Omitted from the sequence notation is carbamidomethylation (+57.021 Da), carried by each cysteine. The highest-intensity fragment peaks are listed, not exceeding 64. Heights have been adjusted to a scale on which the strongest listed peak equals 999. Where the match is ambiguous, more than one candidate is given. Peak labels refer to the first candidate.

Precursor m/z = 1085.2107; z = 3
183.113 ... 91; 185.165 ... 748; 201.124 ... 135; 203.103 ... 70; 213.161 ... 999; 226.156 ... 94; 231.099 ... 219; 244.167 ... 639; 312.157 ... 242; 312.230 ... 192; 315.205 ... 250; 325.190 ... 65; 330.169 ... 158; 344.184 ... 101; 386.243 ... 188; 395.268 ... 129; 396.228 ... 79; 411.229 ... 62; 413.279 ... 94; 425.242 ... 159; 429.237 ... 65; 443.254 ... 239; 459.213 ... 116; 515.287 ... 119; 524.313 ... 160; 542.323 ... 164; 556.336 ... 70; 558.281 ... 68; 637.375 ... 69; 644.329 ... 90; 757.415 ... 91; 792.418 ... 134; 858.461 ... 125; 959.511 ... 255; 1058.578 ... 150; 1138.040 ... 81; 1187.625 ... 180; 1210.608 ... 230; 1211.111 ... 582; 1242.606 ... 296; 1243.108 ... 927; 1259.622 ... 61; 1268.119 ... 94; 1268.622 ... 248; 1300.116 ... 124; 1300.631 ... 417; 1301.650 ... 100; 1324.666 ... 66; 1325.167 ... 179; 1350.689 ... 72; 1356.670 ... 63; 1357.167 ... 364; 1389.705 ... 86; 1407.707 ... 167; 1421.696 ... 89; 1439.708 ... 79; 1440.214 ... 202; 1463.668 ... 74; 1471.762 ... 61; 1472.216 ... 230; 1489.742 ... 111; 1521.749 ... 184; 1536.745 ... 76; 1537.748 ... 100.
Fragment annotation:
y2	244.167
y3	315.205
y4	386.243
y5	515.287
y6	644.329
y7	757.415
y8	858.461
y9	959.511
y10	1058.578
y12	1350.689
y13	1407.707
y14	1536.745
y24++	1300.116
y25++	1356.670
b2	213.161
b3	312.230
b4	413.279
b5	542.323
b7	792.418
b11	1187.625
y2-H2O	226.156
y13-H2O	1389.705
y24-CH4SO++	1268.119
y25-CH4SO++	1324.666
b4-H2O	395.268
b5-H2O	524.313
a2	185.165
int. VT-H2O	183.113
int. VT	201.124
int. TT	203.103
int. TE	231.099
int. VTE-H2O	312.157
int. PIN	325.190
int. VTE	330.169
int. TEI	344.184
int. PINA	396.228
int. IVTE	443.254
int. PINALQ	637.375
y24-CH4SO++ isotope	1268.622
y25-CH4SO++ isotope	1325.167
y14 isotope	1537.748
ID: VIVTEIDPINALQAAM[+15.9949]EGYEVTTLEEAAPK with a sodium ion in place of a proton (+21.982 Da) (unlocalised) - favoured; else VIVTEIDP[+15.9949]INALQAAMEGYEVTTLEEAAPK with a sodium ion in place of a proton (+21.982 Da) (unlocalised) - outside chance
The site of the modification is ambiguous.
Protein match: Adenosylhomocysteinase (ahcy-1, P27604)
Protein positions: 241-270

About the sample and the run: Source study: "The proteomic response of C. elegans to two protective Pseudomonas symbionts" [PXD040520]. The origin of the sample is Caenorhabditis elegans. Sample details: material: whole body; genotype: wild type; treatment: Escherichia coli OP50 (control); time: 12 h post L4 (young adult); medium: peptone-free medium plates. Cleaved with trypsin. The instrument in this experiment was Orbitrap Fusion Lumos; ions were fragmented by HCD.